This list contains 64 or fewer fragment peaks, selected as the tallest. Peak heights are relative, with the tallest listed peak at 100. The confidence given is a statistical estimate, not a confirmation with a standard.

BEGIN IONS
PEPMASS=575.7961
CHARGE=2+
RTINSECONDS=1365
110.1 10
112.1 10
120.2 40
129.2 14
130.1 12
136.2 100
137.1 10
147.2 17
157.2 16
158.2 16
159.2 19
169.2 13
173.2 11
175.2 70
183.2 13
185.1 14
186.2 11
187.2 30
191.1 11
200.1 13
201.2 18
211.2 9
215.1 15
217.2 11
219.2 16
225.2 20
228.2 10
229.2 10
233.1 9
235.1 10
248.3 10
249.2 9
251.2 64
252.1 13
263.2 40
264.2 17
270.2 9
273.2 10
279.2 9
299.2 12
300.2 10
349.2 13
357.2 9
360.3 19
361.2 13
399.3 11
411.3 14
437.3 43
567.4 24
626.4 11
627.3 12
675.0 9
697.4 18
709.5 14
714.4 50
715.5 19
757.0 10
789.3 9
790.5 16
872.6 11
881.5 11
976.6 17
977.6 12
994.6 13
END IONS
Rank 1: RLELSDFDR
Posterior probability: 99%
Runners-up: none in contention
Intensity explained: 32%
Bond coverage: 5 of 8
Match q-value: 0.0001
Source protein: Large ribosomal subunit protein eL14 (LOC409290, A0A7M7GQD8)
Location: 101-109
Ion assignments: 175.2 = y1 | 437.3 = y3 | 881.5 = y7 | 994.6 = y8 | 270.2 = b2 | 399.3 = b3 | 714.4 = b6 | 976.6 = b8 | 157.2 = y1-H2O | 158.2 = y1-NH3 | 273.2 = y2-NH3 | 697.4 = b6-NH3 | 129.2 = a1 | 120.2 = immonium F | 715.5 = b6 isotope | 977.6 = b8 isotope

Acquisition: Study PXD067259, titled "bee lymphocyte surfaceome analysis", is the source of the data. Organism of origin: Apis mellifera. Sample details: material: hemocytes; extract: cell-surface tryptic shaving peptides. Cleavage enzyme: trypsin. The mass spectrometer used was Orbitrap Exploris 240, with HCD as the fragmentation method. The fragment scans are low resolution (about ±0.5 m/z).